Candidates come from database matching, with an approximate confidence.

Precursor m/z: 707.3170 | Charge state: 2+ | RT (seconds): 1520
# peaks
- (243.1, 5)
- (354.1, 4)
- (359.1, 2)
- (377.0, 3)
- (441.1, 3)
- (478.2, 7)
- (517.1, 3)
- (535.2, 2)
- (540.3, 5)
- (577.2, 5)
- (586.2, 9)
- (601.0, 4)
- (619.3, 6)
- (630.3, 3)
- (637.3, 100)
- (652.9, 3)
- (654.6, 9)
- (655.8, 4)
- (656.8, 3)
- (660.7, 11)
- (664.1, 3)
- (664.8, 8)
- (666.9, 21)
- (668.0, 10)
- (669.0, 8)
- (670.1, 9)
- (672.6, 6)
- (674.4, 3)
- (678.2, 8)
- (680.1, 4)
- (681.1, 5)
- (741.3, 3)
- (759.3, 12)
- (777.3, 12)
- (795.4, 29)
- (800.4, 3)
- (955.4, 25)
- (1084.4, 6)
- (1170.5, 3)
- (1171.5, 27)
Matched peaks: {"y5": 540.3, "y6 +P": 637.3, "y8 +SA": 795.4, "y9 +C[Carbamidomethyl]": 955.4, "y9^2": 478.2, "y10 +E": 1084.4, "y11 +S": 1171.5, "y11^2": 586.2, "b2 +LE": 243.1, "b7": 777.3, "b11": 1170.5, "b4-H2O": 441.1, "b7-H2O": 759.3, "a6": 678.2}
Matches:
  LESEC[Carbamidomethyl]SAPGE[Dehydrated]QPK (leaning)
Precursor neutral mass: 1412.619 Da

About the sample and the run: The study covers Mus musculus and Rattus norvegicus. Experimental condition: material: brain membrane fraction; treatment: affinity purification with anti-TAFA2; method: Orbitrap Elite, CID top10. Digested with trypsin. Ions fragmented via CID. Expect fragment mass errors of up to 0.5 m/z.